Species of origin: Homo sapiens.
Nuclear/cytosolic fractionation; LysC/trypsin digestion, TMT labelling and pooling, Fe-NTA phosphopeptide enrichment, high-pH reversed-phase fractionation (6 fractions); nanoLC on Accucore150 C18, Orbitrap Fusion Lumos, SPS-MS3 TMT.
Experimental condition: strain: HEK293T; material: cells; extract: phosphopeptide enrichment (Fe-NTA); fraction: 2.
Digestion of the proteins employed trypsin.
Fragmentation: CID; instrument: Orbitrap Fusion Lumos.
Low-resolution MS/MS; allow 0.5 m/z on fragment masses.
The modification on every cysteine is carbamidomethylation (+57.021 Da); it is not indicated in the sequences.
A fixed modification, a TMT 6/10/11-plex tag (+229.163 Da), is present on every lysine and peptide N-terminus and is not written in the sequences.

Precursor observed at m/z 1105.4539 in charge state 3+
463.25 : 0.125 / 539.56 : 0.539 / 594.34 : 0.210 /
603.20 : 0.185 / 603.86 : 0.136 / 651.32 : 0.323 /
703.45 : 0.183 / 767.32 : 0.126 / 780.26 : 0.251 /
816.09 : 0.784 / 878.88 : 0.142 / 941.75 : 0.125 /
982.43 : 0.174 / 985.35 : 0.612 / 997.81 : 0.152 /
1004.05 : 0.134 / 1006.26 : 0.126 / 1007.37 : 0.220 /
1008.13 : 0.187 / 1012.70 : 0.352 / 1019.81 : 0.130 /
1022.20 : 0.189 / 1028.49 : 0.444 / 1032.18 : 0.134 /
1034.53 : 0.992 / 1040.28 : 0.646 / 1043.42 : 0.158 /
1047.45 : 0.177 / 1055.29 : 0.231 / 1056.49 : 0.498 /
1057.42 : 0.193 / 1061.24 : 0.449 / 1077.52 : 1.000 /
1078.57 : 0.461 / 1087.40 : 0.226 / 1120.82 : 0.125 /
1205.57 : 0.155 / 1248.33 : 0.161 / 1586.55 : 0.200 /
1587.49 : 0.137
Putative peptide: DTS(+79.97)ATS(+79.97)QS(+79.97)VNGS(+79.97)PQAEQPSLESTSK, probability 30%; else DTSAT(+79.97)S(+79.97)QS(+79.97)VNGS(+79.97)PQAEQPSLESTSK, probability 15%; else DT(+79.97)S(+79.97)ATSQS(+79.97)VNGS(+79.97)PQAEQPSLESTSK, probability 15%; else DT(+79.97)SATS(+79.97)QS(+79.97)VNGS(+79.97)PQAEQPSLESTSK, probability 15%
Neutral mass: 3313.340 Da
Ions assigned for the leading candidate: y2+ (463.25), y4+ (651.32), y5+ (780.26), y8+ (1077.52), y8++ (539.56), y9+ (1205.57), y9++ (603.20), y11++ (703.45), y13++ (816.09), y17++ (1034.53), b16++ (1055.29), y15-H3PO4++ (878.88), b9-H3PO4+ (1248.33), b12-H3PO4+ (1586.55), b15-H3PO4++ (941.75), b16-H3PO4++ (1006.26), y12++ or b5-H2O+ (767.32), y16++ or y17-H3PO4++ (985.35), y8+ isotope (1078.57), b12-H3PO4+ isotope (1587.49)